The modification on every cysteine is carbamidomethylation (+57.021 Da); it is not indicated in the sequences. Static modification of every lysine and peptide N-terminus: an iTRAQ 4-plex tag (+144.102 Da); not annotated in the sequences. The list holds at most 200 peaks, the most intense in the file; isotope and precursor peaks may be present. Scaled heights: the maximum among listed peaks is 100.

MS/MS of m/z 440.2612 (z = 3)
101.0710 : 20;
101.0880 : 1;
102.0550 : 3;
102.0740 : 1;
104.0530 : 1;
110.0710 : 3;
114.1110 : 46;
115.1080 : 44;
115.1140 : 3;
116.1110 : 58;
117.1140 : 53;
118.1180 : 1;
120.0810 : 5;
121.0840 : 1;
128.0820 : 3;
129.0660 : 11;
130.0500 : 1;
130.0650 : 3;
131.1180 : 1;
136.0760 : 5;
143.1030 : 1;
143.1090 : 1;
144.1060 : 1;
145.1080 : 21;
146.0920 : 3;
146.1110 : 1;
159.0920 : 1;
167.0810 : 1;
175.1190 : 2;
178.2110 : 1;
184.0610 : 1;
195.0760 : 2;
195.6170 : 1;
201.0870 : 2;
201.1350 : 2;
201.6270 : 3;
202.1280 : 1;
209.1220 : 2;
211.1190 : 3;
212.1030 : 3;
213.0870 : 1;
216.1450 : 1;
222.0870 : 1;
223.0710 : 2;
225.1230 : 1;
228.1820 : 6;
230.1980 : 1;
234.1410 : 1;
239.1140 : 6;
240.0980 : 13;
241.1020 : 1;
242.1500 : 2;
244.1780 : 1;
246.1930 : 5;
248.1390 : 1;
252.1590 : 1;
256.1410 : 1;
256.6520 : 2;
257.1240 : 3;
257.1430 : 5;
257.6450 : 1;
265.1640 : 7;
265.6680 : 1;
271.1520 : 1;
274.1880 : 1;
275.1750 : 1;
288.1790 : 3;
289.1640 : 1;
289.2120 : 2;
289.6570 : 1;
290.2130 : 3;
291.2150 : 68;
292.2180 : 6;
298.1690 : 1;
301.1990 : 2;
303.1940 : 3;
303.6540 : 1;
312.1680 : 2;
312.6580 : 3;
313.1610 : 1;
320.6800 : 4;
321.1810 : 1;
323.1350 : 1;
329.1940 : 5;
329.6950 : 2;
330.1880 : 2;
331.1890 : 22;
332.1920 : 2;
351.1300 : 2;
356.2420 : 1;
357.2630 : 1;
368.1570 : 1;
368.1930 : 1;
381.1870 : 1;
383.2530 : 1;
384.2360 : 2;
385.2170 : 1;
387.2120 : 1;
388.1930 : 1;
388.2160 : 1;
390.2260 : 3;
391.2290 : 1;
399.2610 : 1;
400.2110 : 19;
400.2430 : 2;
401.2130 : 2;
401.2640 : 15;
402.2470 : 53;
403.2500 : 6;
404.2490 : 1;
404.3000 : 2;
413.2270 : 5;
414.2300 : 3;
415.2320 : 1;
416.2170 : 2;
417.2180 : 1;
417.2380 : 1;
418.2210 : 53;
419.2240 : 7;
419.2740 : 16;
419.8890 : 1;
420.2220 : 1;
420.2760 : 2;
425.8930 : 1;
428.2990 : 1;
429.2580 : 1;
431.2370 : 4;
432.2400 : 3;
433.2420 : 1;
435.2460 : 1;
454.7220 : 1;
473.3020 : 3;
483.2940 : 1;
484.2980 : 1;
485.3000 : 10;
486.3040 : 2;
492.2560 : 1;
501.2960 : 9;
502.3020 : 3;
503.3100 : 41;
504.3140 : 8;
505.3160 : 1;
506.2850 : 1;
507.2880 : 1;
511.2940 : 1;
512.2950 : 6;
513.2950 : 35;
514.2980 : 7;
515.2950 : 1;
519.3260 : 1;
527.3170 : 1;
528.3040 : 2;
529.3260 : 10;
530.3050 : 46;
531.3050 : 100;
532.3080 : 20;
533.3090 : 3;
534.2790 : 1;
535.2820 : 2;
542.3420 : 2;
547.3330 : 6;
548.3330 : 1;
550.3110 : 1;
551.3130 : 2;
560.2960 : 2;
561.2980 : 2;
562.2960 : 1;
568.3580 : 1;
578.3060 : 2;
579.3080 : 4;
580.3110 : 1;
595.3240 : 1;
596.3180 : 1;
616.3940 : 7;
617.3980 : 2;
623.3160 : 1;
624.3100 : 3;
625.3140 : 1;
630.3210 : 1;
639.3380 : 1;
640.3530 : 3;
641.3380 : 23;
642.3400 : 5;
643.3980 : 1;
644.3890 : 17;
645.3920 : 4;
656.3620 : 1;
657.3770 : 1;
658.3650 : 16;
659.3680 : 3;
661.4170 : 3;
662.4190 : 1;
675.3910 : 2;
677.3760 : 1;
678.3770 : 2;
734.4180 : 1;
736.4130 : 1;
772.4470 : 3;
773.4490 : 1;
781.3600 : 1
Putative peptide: WSLLQQQK - high
PTMs: only the fixed ones
Error: -2.3 ppm
Bonds covered: 7 of 7
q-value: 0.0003
Species: Mus musculus
Assignments: 101.07 = Imm-Q | 102.07 = Imm-Q 13C | 114.11 = reporter | 115.11 = reporter | 115.11 = reporter | 116.11 = reporter | 117.11 = reporter | 118.12 = reporter 13C | 145.11 = tag ion | 146.11 = tag ion 13C | 159.09 = Imm-W | 201.63 = y2-NH3²⁺ | 202.13 = y2-NH3²⁺ 13C | 242.15 = int. LQ | 257.12 = int. QQ | 274.19 = y1-NH3 | 291.22 = y1 | 292.22 = y1 13C | 303.19 = a1 | 331.19 = b1 | 332.19 = b1 13C | 390.23 = a2 | 391.23 = a2 13C | 400.21 = b2-H2O | 401.21 = b2-H2O 13C | 401.26 = y2-H2O | 402.25 = y2-NH3 | 403.25 = y2-NH3 13C | 418.22 = b2 | 419.22 = b2 13C | 419.27 = y2 | 420.28 = y2 13C | 483.29 = int. LLQQ | 503.31 = a3 | 504.31 = a3 13C | 505.32 = a3 13C2 | 513.30 = b3-H2O | 514.30 = b3-H2O 13C | 530.31 = y3-NH3 | 531.31 = b3 | 532.31 = b3 13C | 533.31 = b3 13C2 | 547.33 = y3 | 548.33 = y3 13C | 616.39 = a4 | 617.40 = a4 13C | 644.39 = b4 | 645.39 = b4 13C | 657.38 = y4-H2O | 658.37 = y4-NH3 | 659.37 = y4-NH3 13C | 675.39 = y4 | 772.45 = b5 | 773.45 = b5 13C

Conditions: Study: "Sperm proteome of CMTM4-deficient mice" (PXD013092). The sample material stems from Mus musculus. Conditions of this sample: material: sperm; itraq mix: Cmtm4 knockout and wild type. Digestion of the proteins employed trypsin. The data come from Q Exactive.